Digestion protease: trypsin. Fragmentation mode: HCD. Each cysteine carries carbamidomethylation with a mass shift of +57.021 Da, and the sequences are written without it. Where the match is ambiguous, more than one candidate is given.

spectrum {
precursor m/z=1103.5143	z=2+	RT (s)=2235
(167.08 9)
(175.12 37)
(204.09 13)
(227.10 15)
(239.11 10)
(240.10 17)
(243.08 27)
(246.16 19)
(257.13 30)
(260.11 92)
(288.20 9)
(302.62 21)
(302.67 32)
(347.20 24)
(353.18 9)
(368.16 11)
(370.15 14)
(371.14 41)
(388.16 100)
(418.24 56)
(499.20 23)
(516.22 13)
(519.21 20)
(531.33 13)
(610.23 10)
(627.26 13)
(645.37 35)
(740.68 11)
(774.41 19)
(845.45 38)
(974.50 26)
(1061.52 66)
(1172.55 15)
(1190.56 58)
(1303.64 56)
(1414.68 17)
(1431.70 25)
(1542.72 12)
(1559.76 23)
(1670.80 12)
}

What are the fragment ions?
175.12: y1 | 246.16: y2 | 347.20: y3 | 418.24: y4 | 531.33: y5 | 645.37: y6 | 774.41: y7 | 845.45: y8 | 974.50: y9 | 1061.52: y10 | 1190.56: y11 | 1303.64: y12 | 1431.70: y13 | 1559.76: y14 | 260.11: b2 | 388.16: b3 | 519.21: b4 | 1172.55: y11-H2O | 1414.68: y13-NH3 | 1542.72: y14-NH3 | 1670.80: y15-NH3 | 243.08: b2-NH3 | 370.15: b3-H2O | 371.14: b3-NH3 | 257.13: int QQ | 516.22: int QQMQ

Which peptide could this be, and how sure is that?
MQQMQQQLESEAENIATAR
Confidence in the match: high

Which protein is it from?
Septin (EmuJ_000552000, A0A068Y7B5), residues 457 to 475.

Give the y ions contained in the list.
y1, y2, y3, y4, y5, y6, y7, y8, y9, y10, y11, y12, y13 and y14.